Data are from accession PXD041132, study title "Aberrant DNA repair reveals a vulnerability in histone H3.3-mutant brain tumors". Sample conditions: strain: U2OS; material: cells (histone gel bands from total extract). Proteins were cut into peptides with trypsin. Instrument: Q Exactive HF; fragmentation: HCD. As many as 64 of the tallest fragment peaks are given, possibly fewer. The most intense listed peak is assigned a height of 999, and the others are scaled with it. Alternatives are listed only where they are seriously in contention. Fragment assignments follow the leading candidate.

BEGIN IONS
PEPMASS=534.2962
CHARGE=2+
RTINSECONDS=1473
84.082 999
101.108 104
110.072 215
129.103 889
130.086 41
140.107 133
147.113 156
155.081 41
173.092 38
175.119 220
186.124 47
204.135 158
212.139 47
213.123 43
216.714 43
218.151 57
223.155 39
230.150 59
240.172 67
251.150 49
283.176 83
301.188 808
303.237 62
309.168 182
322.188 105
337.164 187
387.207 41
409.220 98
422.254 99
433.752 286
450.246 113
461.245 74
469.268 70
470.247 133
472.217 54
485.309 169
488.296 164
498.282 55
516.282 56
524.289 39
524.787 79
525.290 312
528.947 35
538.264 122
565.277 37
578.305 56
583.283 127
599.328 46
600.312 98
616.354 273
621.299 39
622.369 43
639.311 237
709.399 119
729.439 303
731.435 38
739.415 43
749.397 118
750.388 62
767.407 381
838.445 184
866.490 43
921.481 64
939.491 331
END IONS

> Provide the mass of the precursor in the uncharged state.
1066.578 Da, which is the difference m/z − 1.00728 multiplied by 2.

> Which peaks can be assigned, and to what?
147.113 y1 +K; 204.135 y2 +G; 301.188 y3 +P; 485.309 y4 +K(+56.03); 622.369 y5 +H; 709.399 y6 +S; 838.445 y7 +E; 939.491 y8 +T; 470.247 y8 2+; 230.150 b2 +KT; 583.283 b5 +ESH; 767.407 b6 +K(+56.03); 921.481 b8 +PG; 461.245 b8 2+; 129.103 y1-H2O; 130.086 y1-NH3; 186.124 y2-H2O; 283.176 y3-H2O; 212.139 b2-H2O; 213.123 b2-NH3; 565.277 b5-H2O; 749.397 b6-H2O; 101.108 a1; 739.415 a6; 525.290 prec-H2O 2+; 409.220 int(SHK(+56.03)); 538.264 int(ESHK(+56.03)); 84.082 immonium K-NH3; 110.072 immonium H

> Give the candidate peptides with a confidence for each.
KTESHK(+56.03)PGK
Confidence: 90%

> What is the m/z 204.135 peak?
m/z 204.135 is assigned as y2, that is, the last 2 residues (GK), charge 1+.

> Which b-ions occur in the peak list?
b2, b5, b6 and b8.